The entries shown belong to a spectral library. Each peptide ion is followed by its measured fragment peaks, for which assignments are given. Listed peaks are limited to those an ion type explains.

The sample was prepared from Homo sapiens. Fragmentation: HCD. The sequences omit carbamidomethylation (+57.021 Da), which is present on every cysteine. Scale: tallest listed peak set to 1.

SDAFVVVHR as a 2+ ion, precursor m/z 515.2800
942.528 / 0.02 [y8]
827.498 / 0.23 [y7]
756.459 / 0.46 [y6]
619.317 / 0.02 [b6]
609.390 / 1.00 [y5]
592.363 / 0.04 [y5-NH3]
520.246 / 0.08 [b5]
510.320 / 0.96 [y4]
502.238 / 0.02 [b5-H2O]
493.295 / 0.04 [y4-NH3]
492.248 / 0.04 [a5]
471.764 / 0.02 [y8++]
433.213 / 0.02 [DAFV internal]
421.176 / 0.16 [b4]
417.252 / 0.01 [AFVV internal]
414.252 / 0.07 [y7++]
411.251 / 0.35 [y3]
403.164 / 0.05 [b4-H2O]
394.226 / 0.02 [y3-NH3]
393.181 / 0.16 [a4]
378.734 / 0.06 [y6++]
346.217 / 0.02 [FVV internal]
336.208 / 0.01 [VVH internal]
334.143 / 0.03 [DAF internal]
318.184 / 0.05 [AFV internal]
312.181 / 0.18 [y2]
305.200 / 0.04 [y5++]
295.155 / 0.07 [y2-NH3]
274.106 / 0.69 [b3]
256.096 / 0.03 [b3-H2O]
247.146 / 0.06 [FV internal]
246.111 / 0.05 [a3]
237.137 / 0.02 [VH internal]
219.151 / 0.08 [FV-CO internal]
219.116 / 0.11 [AF internal]
203.068 / 0.46 [b2]
199.146 / 0.02 [VV internal]
191.120 / 0.10 [AF-CO internal]
175.121 / 0.22 [y1]
175.073 / 0.11 [a2]
171.151 / 0.03 [VV-CO internal]
158.094 / 0.01 [y1-NH3]
120.082 / 0.21 [imm(F)]
110.073 / 0.03 [imm(H)]
How sure: 0.99

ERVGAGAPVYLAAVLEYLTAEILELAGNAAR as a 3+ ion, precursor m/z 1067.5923
1442.787 / 0.03 [b28++]
1441.810 / 0.05 [y14]
1328.713 / 0.21 [y13]
1227.671 / 0.16 [y12]
1156.631 / 0.26 [y11]
1139.602 / 0.03 [y11-NH3]
1138.624 / 0.02 [y11-H2O]
1027.589 / 0.23 [y10]
1010.563 / 0.02 [y10-NH3]
914.503 / 0.53 [y9]
897.485 / 0.03 [y9-NH3]
801.421 / 0.54 [y8]
783.418 / 0.03 [y8-H2O]
738.396 / 0.02 [b8]
672.378 / 0.39 [y7]
655.354 / 0.02 [y7-NH3]
615.350 / 0.07 [PVYLAA internal]
559.295 / 0.63 [y6]
544.316 / 0.05 [PVYLA internal]
542.270 / 0.03 [y6-NH3]
488.257 / 1.00 [y5]
473.278 / 0.05 [PVYL internal]
471.228 / 0.06 [y5-NH3]
431.235 / 0.23 [y4]
419.233 / 0.06 [b9++]
415.216 / 0.05 [LTAE internal]
406.198 / 0.03 [LEY internal]
360.192 / 0.14 [PVY internal]
356.191 / 0.30 [LAGN internal]
317.193 / 0.10 [y3]
302.134 / 0.12 [TAE internal]
285.155 / 0.04 [VGAG internal]
268.165 / 0.02 [APV internal]
257.124 / 0.20 [NAA internal]
246.156 / 0.15 [y2]
243.133 / 0.13 [LE internal]
243.108 / 0.02 [AGN internal]
229.129 / 0.08 [y2-NH3]
227.175 / 0.02 [IL internal]
How sure: 0.90

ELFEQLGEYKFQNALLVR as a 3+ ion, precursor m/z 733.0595
1550.875 / 0.02 [y13]
1437.778 / 0.21 [y12]
1420.770 / 0.02 [y12-NH3]
1381.761 / 0.04 [y11 M+1]
1380.762 / 0.03 [y11]
1251.716 / 0.18 [y10]
1088.654 / 0.30 [y9]
1071.633 / 0.03 [y9-NH3]
960.561 / 1.00 [y8]
943.541 / 0.02 [y8-NH3]
831.444 / 0.02 [y14-NH3++]
813.494 / 0.54 [y7]
796.465 / 0.08 [y7-NH3]
742.374 / 0.02 [b6-H2O]
719.394 / 0.06 [y12++]
685.434 / 0.34 [y6]
626.369 / 0.04 [y10++]
571.390 / 0.19 [y5]
519.250 / 0.02 [b4]
518.262 / 0.05 [LFEQ internal]
501.234 / 0.06 [b4-H2O]
500.353 / 0.19 [y4]
461.214 / 0.02 [FQNA internal]
405.176 / 0.23 [FEQ internal]
390.203 / 0.02 [b3]
387.269 / 0.18 [y3]
387.164 / 0.05 [FEQ-H2O internal]
372.190 / 0.17 [b3-H2O]
370.241 / 0.04 [y3-NH3]
350.133 / 0.05 [GEY internal]
314.145 / 0.03 [QNA internal]
300.154 / 0.13 [LGE internal]
299.170 / 0.06 [QLG internal]
292.164 / 0.21 [YK internal]
277.117 / 0.37 [FE internal]
276.134 / 0.07 [FQ internal]
274.186 / 0.12 [y2]
261.159 / 0.02 [LF internal]
258.108 / 0.15 [EQ internal]
257.160 / 0.03 [y2-NH3]
249.122 / 0.22 [FE-CO internal]
243.133 / 0.32 [b2]
243.110 / 0.03 [QN internal]
242.148 / 0.04 [QL internal]
240.097 / 0.18 [EQ-H2O internal]
233.164 / 0.05 [LF-CO internal]
225.122 / 0.12 [b2-H2O]
215.138 / 0.80 [a2]
214.154 / 0.07 [QL-CO internal]
187.071 / 0.17 [GE internal]
175.118 / 0.29 [y1]
171.112 / 0.07 [LG internal]
159.077 / 0.02 [GE-CO internal]
158.092 / 0.05 [y1-NH3]
How sure: 0.99

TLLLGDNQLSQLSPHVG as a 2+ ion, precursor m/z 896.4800
1351.673 / 0.35 [y13]
1179.628 / 0.19 [y11]
1065.582 / 0.13 [y10]
937.517 / 0.36 [y9]
824.431 / 0.40 [y8]
737.388 / 0.14 [y7]
609.339 / 0.16 [y6]
496.253 / 1.00 [y5]
441.309 / 0.10 [b4]
409.222 / 0.88 [y4]
328.224 / 0.77 [b3]
322.153 / 0.12 [SPH internal]
312.167 / 0.95 [y3]
237.135 / 0.20 [HV internal]
235.120 / 0.58 [PH internal]
215.140 / 0.91 [b2]
201.124 / 0.07 [LS internal]
187.144 / 0.48 [a2]
173.129 / 0.08 [LS-CO internal]
110.072 / 0.06 [imm(H)]
How sure: 0.90